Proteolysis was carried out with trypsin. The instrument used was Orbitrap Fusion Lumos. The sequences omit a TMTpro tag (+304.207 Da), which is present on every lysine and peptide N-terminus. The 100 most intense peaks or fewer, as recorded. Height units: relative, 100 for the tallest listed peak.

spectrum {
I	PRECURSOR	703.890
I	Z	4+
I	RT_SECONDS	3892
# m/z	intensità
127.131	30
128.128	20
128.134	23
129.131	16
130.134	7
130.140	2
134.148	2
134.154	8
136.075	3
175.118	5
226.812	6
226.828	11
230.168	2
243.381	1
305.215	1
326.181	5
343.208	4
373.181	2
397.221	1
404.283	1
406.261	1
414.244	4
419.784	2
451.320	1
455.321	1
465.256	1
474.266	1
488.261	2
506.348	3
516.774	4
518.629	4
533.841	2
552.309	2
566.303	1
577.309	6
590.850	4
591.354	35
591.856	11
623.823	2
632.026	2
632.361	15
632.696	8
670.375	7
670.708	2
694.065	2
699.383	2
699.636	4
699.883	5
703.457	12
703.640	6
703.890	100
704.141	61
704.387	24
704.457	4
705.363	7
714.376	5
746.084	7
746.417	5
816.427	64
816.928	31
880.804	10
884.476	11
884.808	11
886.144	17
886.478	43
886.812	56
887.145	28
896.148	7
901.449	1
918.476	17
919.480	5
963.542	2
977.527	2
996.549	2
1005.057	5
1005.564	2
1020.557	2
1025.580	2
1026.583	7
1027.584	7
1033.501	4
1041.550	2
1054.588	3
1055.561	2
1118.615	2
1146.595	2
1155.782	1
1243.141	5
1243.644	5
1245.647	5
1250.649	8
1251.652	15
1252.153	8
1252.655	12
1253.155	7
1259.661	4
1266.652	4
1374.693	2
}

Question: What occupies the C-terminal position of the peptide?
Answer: R (arginine).

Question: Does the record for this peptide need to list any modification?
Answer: The answer is no.

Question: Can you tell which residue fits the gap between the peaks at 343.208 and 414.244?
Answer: The step is 71.036; alanine (A) has residue mass 71.037 and matches it.

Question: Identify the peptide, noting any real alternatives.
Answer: TKVEDTRDLLDNVQYAPAR (firm)

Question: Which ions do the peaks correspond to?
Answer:
| m/z | ion |
|---|---|
| 175.118 | y1 |
| 343.208 | y3 |
| 414.244 | y4 |
| 577.309 | y5 |
| 918.476 | y8 |
| 1033.501 | y9 |
| 1146.595 | y10 |
| 1259.661 | y11 |
| 1374.693 | y12 |
| 816.427 | y14^2 |
| 406.261 | b1 |
| 419.784 | b2^2 |
| 533.841 | b4^2 |
| 591.354 | b5^2 |
| 518.629 | b8^3 |
| 632.361 | b11^3 |
| 1005.057 | b12^2 |
| 670.375 | b12^3 |
| 1054.588 | b13^2 |
| 1118.615 | b14^2 |
| 746.084 | b14^3 |
| 326.181 | y3-NH3 |
| 397.221 | y4-NH3 |
| 901.449 | y8-NH3 |
| 996.549 | b12-NH3^2 |
| 699.383 | precursor-H2O^4 |
| 699.636 | precursor-NH3^4 |
| 703.890 | precursor^4 |
| 373.181 | internal DTR |
| 136.075 | imm Y |
| 305.215 | whole tag |
| 127.131 | reporter |
| 128.128 | reporter |
| 128.134 | reporter |
| 129.131 | reporter |
| 130.134 | reporter |
| 130.140 | reporter |
| 134.148 | reporter |
| 134.154 | reporter |
| 591.856 | b5^2 13C |
| 632.696 | b11^3 13C |
| 670.708 | b12^3 13C |
| 699.883 | precursor-NH3^4 13C |
| 704.141 | precursor^4 13C |
| 704.387 | precursor^4 13C2 |
| 746.417 | b14^3 13C |
| 816.928 | y14^2 13C |
| 919.480 | y8 13C |
| 1005.564 | b12^2 13C |

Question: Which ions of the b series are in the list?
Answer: b1, b2, b4, b5, b8, b11, b12, b13 and b14.